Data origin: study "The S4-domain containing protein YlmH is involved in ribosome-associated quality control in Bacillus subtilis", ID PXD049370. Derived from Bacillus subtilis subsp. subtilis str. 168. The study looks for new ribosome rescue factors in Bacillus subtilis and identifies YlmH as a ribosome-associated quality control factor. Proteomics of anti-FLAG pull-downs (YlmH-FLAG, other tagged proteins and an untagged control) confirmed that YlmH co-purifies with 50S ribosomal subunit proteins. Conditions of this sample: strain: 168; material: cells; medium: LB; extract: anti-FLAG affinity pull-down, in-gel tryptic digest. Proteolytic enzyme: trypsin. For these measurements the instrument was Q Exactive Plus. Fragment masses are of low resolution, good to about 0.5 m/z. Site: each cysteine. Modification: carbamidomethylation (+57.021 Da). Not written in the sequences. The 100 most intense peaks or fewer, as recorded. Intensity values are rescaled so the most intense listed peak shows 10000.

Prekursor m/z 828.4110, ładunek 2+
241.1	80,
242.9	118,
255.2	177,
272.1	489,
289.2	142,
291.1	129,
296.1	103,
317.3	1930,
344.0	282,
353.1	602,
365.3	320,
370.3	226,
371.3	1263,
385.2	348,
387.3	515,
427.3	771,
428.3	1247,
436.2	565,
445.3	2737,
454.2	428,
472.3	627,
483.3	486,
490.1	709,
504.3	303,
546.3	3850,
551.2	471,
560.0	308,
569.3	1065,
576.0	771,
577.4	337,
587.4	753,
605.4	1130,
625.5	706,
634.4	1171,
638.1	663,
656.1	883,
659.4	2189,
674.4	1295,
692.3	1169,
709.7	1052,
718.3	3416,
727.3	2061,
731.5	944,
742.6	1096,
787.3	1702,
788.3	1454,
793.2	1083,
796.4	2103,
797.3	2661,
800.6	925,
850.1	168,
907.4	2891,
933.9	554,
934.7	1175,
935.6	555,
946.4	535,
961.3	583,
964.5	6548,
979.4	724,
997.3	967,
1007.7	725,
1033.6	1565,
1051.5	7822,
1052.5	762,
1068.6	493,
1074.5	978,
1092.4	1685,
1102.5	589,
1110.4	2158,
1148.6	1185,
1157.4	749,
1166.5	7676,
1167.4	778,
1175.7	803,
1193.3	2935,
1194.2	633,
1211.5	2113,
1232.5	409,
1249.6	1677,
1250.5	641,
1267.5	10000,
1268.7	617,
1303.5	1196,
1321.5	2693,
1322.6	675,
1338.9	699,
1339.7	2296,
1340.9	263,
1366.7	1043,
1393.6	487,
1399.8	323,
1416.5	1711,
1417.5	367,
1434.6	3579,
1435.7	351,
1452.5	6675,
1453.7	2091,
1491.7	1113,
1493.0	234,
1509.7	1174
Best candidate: TTSVTDSGTM(ox)LTQLGK
Conf.: almost certain
PTMs: oxidation on M10; Formula: C67H118N18O28S; Calculated monoisotopic mass: 1654.8084 Da; Precursor mass error: -0.6 ppm; Share of listed intensity explained: 69%; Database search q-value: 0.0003; Organism: Bacillus subtilis
Explained peaks: 317.3 -> y3, 445.3 -> y4, 546.3 -> y5, 659.4 -> y6, 907.4 -> y8, 454.2 -> y8^2, 964.5 -> y9, 1051.5 -> y10, 1166.5 -> y11, 1267.5 -> y12, 634.4 -> y12^2, 1366.7 -> y13, 1453.7 -> y14, 727.3 -> y14^2, 490.1 -> b5, 605.4 -> b6, 692.3 -> b7, 997.3 -> b10, 1110.4 -> b11, 1211.5 -> b12, 1339.7 -> b13, 1452.5 -> b14, 1509.7 -> b15, 427.3 -> y4-H2O, 428.3 -> y4-NH3, 946.4 -> y9-H2O, 1148.6 -> y11-H2O, 1249.6 -> y12-H2O, 718.3 -> y14-H2O^2, 272.1 -> b3-H2O, 371.3 -> b4-H2O, 472.3 -> b5-H2O, 674.4 -> b7-H2O, 979.4 -> b10-H2O, 1092.4 -> b11-H2O, 1321.5 -> b13-H2O, 1434.6 -> b14-H2O, 1491.7 -> b15-H2O, 577.4 -> a6, 1052.5 -> y10+i, 1167.4 -> y11+i